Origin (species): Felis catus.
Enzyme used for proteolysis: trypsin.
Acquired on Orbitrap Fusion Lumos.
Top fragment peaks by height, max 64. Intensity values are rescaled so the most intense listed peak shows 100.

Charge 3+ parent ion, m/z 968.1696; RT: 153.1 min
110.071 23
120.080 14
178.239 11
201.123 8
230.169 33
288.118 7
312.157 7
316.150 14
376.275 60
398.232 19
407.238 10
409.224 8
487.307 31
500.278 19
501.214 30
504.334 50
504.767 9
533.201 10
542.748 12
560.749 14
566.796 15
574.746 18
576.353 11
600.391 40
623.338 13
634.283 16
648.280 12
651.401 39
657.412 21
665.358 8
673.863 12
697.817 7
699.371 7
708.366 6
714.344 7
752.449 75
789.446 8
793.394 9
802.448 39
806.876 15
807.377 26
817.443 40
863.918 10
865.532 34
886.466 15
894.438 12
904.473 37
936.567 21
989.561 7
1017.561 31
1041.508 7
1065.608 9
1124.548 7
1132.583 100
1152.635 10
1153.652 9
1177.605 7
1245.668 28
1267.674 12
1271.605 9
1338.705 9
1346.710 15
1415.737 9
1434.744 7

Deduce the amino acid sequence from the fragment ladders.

The neutral mass is 2901.487 Da for the 3+ precursor at m/z 968.1696.

y series, read from the C-terminus, beginning at water plus a proton (19.018):
y1 376.275: +357.257 = K(+229.16)
y2 504.334: +128.059 = Q
y3 651.401: +147.067 = F
y4 752.449: +101.048 = T
y5 865.532: +113.083 = L/I
y6 936.567: +71.035 = A
y7 1065.608: +129.041 = E
y8 1152.635: +87.027 = S
y9 1267.674: +115.039 = D
y10 1338.705: +71.031 = A
Difference between MH+ and the last y ion: 1563.79 = unidentified residues

b-ion ladder, read starting at the N-terminus, from a single proton (1.007):
b? 487.307: +486.300 = a gap, perhaps R + T, after taking off the terminal +229.16
b? 600.391: +113.084 = L/I
b? 657.412: +57.021 = G
b? 817.443: +160.031 = C(+57.02)
b? 904.473: +87.030 = S
b? 1017.561: +113.088 = L/I
b? 1132.583: +115.022 = D
b? 1245.668: +113.085 = L/I
b? 1346.710: +101.042 = T

b 1346.710 plus y 1338.705 differs from the neutral mass plus two protons by 218.09 = a gap, perhaps A + F, or A + M(+15.99), or M + S

Combined: <486.300>LGC[Carbamidomethyl]SLDLT<218.09>ADSEALTFQK[TMT6plex]. These steps give only the mass of each gap. I and L are not distinguished.

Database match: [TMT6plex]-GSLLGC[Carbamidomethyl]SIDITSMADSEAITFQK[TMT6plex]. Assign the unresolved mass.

[TMT6plex]-GSL accounts for the 486.300 gap (calc. 486.300).
SM accounts for the 218.09 gap (calc. 218.073).
Calculated mass 2901.487 Da; observed 2901.487 Da.

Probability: 0.99
Peaks accounted for:
| m/z | ion |
|---|---|
| 376.275 | y1 |
| 504.334 | y2 |
| 651.401 | y3 |
| 752.449 | y4 |
| 865.532 | y5 |
| 936.567 | y6 |
| 1065.608 | y7 |
| 1152.635 | y8 |
| 1267.674 | y9 |
| 1338.705 | y10 |
| 487.307 | b3 |
| 600.391 | b4 |
| 657.412 | b5 |
| 817.443 | b6 |
| 904.473 | b7 |
| 1017.561 | b8 |
| 1132.583 | b9 |
| 1245.668 | b10 |
| 1346.710 | b11 |
| 886.466 | b7-H2O |
| 1415.737 | b12-H2O |
| 789.446 | a6 |
| 989.561 | a8 |
| 201.123 | internal SL |
| 288.118 | internal SEA |
| 316.150 | internal SID |
| 120.080 | imm(F) |
| 230.169 | whole tag |